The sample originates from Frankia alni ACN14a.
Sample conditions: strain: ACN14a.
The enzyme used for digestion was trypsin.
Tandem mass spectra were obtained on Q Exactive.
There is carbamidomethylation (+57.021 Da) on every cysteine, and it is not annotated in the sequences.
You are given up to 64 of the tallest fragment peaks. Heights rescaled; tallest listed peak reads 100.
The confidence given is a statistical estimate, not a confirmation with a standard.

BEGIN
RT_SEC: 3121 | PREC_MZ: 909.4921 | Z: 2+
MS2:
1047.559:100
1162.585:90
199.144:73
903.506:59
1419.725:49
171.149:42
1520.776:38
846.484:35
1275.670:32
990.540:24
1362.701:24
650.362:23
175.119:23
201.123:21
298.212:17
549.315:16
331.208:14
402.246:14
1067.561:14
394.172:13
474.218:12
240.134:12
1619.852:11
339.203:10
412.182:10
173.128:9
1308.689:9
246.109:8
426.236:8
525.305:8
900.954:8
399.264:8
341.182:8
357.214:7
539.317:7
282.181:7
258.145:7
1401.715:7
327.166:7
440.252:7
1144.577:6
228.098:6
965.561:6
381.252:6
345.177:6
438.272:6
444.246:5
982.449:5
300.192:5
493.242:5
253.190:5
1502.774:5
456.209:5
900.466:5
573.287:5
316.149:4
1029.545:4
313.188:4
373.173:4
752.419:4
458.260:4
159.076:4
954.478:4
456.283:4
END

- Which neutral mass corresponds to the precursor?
  1816.970 Da, from (m/z − 1.00728) × 2.

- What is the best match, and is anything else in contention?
  VVVTGSLDGSGPVTFAGVR (prob. 0.99)

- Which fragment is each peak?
  175.119 (y1); 331.208 (y3); 402.246 (y4); 549.315 (y5); 650.362 (y6); 846.484 (y8); 903.506 (y9); 990.540 (y10); 1047.559 (y11); 1162.585 (y12); 1275.670 (y13); 1362.701 (y14); 1419.725 (y15); 1520.776 (y16); 1619.852 (y17); 199.144 (b2); 298.212 (b3); 399.264 (b4); 456.283 (b5); 1029.545 (y11-H2O); 1144.577 (y12-H2O); 573.287 (y12-NH3^2+); 1401.715 (y15-H2O); 1502.774 (y16-H2O); 381.252 (b4-H2O); 438.272 (b5-H2O); 525.305 (b6-H2O); 171.149 (a2); 159.076 (TG internal); 173.128 (VT-CO internal); 201.123 (VT internal); 228.098 (TGS-H2O internal); 240.134 (VTG-H2O internal); 246.109 (TGS internal); 258.145 (VTG internal); 282.181 (VVT-H2O internal); 300.192 (VVT internal); 316.149 (SLD internal); 341.182 (SGPV internal); 345.177 (VTGS internal); 357.214 (VVTG internal); 373.173 (GSLD internal)

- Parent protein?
  Transport associated protein (FRAAL6074, Q0RCX6), residues 80 to 98.